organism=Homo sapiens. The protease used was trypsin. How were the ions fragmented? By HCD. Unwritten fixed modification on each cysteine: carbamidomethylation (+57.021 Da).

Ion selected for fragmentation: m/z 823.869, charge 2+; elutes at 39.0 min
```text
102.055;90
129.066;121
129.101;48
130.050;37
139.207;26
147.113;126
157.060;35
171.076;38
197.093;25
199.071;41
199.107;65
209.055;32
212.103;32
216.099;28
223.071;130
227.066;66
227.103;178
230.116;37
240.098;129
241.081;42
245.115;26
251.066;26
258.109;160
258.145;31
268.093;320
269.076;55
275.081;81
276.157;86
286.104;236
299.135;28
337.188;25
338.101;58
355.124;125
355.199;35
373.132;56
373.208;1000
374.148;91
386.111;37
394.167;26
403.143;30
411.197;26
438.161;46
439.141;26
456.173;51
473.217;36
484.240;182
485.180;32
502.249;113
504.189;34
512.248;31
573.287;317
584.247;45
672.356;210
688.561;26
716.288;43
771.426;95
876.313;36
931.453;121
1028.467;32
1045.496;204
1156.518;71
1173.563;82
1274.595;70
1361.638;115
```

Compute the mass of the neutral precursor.
Multiplying (m/z − 1.00728) by 2 gives a neutral mass of 1645.723 Da.

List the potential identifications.
- [Acetyl]-NESTQNCVVAEPEK, probability 0.99

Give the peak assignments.
y3 at 373.208, b2-18 at 268.093, y5 at 573.287, b2 at 286.104, y6 at 672.356, y9 at 1045.496, y4-18 at 484.240, internal EP at 227.103, a2 at 258.109, y1 at 147.113, b3-18 at 355.124, a1 at 129.066, y8 at 931.453, y12 at 1361.638, y4 at 502.249, y7 at 771.426, internal NCV at 374.148, imm. E at 102.055, y2 at 276.157, y10 at 1173.563, internal NC at 275.081, y10-17 at 1156.518, y11 at 1274.595, internal EP-28 at 199.107, b3 at 373.132, b2-17 at 269.076, b4-18 at 456.173, y1-18 at 129.101, b6 at 716.288, internal TQ at 230.116, internal NCVV at 473.217, b7 at 876.313, b1 at 157.060, y3-18 at 355.199, internal TQNC at 504.189, internal TQ-18 at 212.103, y9-17 at 1028.467, y2-18 at 258.145

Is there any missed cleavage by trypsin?
Count: 0.

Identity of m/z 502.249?
Identity of m/z 502.249: y4 - the last 4 residues (EPEK), charge 1+.

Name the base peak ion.
That's y3 at m/z 373.208, in other words the last 3 residues (PEK), charge 1+.